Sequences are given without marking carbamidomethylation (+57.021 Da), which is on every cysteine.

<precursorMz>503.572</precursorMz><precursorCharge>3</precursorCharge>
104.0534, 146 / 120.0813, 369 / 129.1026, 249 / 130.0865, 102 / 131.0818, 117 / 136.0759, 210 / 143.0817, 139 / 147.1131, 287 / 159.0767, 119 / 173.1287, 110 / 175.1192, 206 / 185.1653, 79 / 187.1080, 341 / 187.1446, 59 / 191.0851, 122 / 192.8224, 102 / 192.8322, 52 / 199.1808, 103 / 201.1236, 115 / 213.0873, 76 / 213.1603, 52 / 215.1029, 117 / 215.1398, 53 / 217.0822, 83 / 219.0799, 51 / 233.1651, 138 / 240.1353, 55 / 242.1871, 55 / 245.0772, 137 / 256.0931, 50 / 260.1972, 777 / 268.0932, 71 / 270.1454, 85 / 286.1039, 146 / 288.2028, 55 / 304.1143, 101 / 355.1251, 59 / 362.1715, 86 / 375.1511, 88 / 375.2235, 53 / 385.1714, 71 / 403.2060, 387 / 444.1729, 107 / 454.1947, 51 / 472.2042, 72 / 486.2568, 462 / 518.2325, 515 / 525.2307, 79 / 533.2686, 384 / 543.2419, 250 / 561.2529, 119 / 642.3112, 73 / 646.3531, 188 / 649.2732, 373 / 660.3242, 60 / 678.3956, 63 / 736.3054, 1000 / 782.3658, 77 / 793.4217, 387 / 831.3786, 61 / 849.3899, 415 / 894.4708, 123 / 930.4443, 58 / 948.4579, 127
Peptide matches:
#1 ASDTSVVLSMDNNR (99%)
Modifications: none; Matched intensity: 41%; Bond coverage: 9 of 13; Neutral mass: 1507.694 Da; Stretches of unproven order: A1-S2, D3-T4, S5-V6
What each peak is: 104.0534: Imm-M, 131.0818: a2, 159.0767: b2, 175.1192: y1, 256.0931: b3-H2O, 286.1039: internal-SDT-H2O, 304.1143: internal-SDT, 375.1511: b4, 403.2060: y3, 444.1729: b5-H2O, 518.2325: y4, 543.2419: b6-H2O, 561.2529: b6, 642.3112: b7-H2O, 649.2732: y5, 660.3242: b7, 736.3054: y6, 831.3786: y7-H2O, 849.3899: y7, 930.4443: y8-H2O, 948.4579: y8

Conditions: This sample is of Homo sapiens origin. The sample: material: saliva; clinical group: healthy; fraction: 2. Fragmentation technique: HCD.